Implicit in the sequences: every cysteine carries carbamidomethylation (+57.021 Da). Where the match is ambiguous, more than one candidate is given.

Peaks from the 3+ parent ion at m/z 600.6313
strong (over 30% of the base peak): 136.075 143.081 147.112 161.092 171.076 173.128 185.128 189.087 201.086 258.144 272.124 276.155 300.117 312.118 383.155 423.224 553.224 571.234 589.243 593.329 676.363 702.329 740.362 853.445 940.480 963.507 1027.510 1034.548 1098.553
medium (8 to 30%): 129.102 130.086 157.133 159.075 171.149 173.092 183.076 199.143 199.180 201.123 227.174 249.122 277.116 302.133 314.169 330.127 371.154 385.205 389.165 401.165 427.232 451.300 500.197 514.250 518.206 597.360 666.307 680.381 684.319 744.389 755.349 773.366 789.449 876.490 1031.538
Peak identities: 147.112 [y1+], 276.155 [y2+], 423.224 [y3+], 593.329 [y5+], 740.362 [y6+], 853.445 [y7+], 427.232 [y7++], 940.480 [y8+], 1027.510 [y9+], 1098.553 [y10+], 189.087 [b2+], 389.165 [b4+], 518.206 [b5+], 589.243 [b6+], 702.329 [b7+], 773.366 [b8+], 129.102 [y1-H2O+], 130.086 [y1-NH3+], 258.144 [y2-H2O+], 676.363 [y6-CH4SO+], 789.449 [y7-CH4SO+], 963.507 [y9-CH4SO+], 1034.548 [y10-CH4SO+], 171.076 [b2-H2O+], 300.117 [b3-H2O+], 371.154 [b4-H2O+], 500.197 [b5-H2O+], 571.234 [b6-H2O+], 684.319 [b7-H2O+], 755.349 [b8-H2O+], 161.092 [a2+], 157.133 [AL-CO internal], 159.075 [AS internal], 173.092 [EA-CO internal], 173.128 [SL-CO internal], 183.076 [EA-H2O internal], 185.128 [AL internal], 201.086 [EA internal], 201.123 [SL internal], 249.122 [FE-CO internal], 272.124 [AEA internal], 277.116 [FE internal], 302.133 [TEA internal], 312.118 [EAE-H2O internal], 314.169 [EAL internal], 330.127 [EAE internal], 385.205 [AEAL internal], 401.165 [EAEA internal]
Likeliest peptide: STEAEALASSLM[Oxidation]GLFEK
Est. probability: 0.99
Calculated monoisotopic mass: 1798.8659 Da; Share of listed intensity explained: 82%; Bond coverage: 13 of 16; From protein: Rab GDP dissociation inhibitor beta (GDI2, P50395); Species: Homo sapiens

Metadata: Sample: Homo sapiens. Sample conditions: strain: HCA2-hTert; material: primary fibroblasts; genotype: ATG5 knockout; treatment: heavy SILAC labeling (13C6 Arg, 13C6 Lys); time: 4 days of labeling; medium: SILAC MEM with 15% dialyzed FBS; setting: confluent quiescent culture; fraction: 6. How were the ions fragmented? By HCD.